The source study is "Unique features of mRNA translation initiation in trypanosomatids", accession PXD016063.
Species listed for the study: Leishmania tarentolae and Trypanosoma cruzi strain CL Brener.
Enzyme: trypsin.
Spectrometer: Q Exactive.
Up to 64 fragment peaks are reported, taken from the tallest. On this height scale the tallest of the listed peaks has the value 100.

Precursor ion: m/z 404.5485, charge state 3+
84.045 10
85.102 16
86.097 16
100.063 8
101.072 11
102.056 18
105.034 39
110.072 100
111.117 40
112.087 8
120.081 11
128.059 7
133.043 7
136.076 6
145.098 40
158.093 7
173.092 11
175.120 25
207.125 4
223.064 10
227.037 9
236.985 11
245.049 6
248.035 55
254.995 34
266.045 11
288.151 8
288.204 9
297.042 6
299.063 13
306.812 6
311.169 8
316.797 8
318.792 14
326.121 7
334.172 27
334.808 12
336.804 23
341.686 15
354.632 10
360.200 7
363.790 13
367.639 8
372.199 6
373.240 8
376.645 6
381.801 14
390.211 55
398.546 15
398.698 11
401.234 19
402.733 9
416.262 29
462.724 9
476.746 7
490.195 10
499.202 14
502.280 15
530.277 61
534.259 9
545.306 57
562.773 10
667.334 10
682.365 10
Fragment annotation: 175.120 (y1 +R), 288.204 (y2 +L), 416.262 (y3 +Q), 545.306 (y4 +E), 682.365 (y5 +H), 341.686 (y5^2), 288.151 (b2 +RM), 401.234 (b3 +I), 530.277 (b4 +E), 667.334 (b5 +H), 334.172 (b5^2), 398.698 (b6^2 +E), 462.724 (b7^2 +Q), 158.093 (y1-NH3), 373.240 (a3), 502.280 (a4), 398.546 (precursor-H2O^3), 84.045 (immonium E-H2O), 86.097 (immonium L/I), 101.072 (immonium Q), 102.056 (immonium E), 110.072 (immonium H), 112.087 (immonium R-NH3)
Interpretation: RMIEHEQLR, probability 99%
Modifications: none | Molecular formula: C50H86N18O15S | Calculated monoisotopic mass: 1210.6241 Da | Precursor error: -0.3 ppm | Bonds covered: 7 of 8 | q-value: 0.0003 | Neutral mass: 1210.624 Da | Order not shown by the fragments: R1-M2